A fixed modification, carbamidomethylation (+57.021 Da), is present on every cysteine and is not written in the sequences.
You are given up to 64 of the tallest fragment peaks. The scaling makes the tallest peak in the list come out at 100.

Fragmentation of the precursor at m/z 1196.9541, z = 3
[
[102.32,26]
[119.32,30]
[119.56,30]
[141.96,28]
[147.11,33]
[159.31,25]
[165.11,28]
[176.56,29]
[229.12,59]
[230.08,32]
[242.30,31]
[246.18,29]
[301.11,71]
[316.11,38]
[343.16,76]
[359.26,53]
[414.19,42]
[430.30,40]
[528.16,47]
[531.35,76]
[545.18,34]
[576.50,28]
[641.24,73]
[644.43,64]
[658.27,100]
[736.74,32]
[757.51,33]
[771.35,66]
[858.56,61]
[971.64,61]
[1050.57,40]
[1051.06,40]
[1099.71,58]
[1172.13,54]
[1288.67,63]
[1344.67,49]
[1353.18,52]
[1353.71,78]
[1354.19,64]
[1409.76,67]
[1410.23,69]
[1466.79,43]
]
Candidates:
1. IDNADELLESFLEGFHDESTQVQLTLLTAIVK (confident)
Modified residues: none | Calculated mass: 3587.8247 Da | Precursor error: +4.4 ppm | Matched intensity: 65% | Bond coverage: 18 of 31 | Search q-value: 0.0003 | Observed mass: 3587.840 Da
Peak assignments: b6 at 658.27, b3 at 343.16, y5 at 531.35, b6-NH3 at 641.24, internal DNA at 301.11, y25(2+) at 1409.76, b7 at 771.35, y6 at 644.43, y23(2+) at 1288.67, y8 at 858.56, y9 at 971.64, b2 at 229.12, y10 at 1099.71, y3 at 359.26, y24(2+) at 1353.18, y24-NH3(2+) at 1344.67, b4 at 414.19, y4 at 430.30, y19(2+) at 1050.57, internal ADE at 316.11, y7 at 757.51, y1 at 147.11, internal DN at 230.08, y2 at 246.18

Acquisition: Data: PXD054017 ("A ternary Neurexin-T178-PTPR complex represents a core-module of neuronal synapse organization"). The study's record names Mus musculus and Rattus norvegicus. The peptides come from proteins digested with trypsin.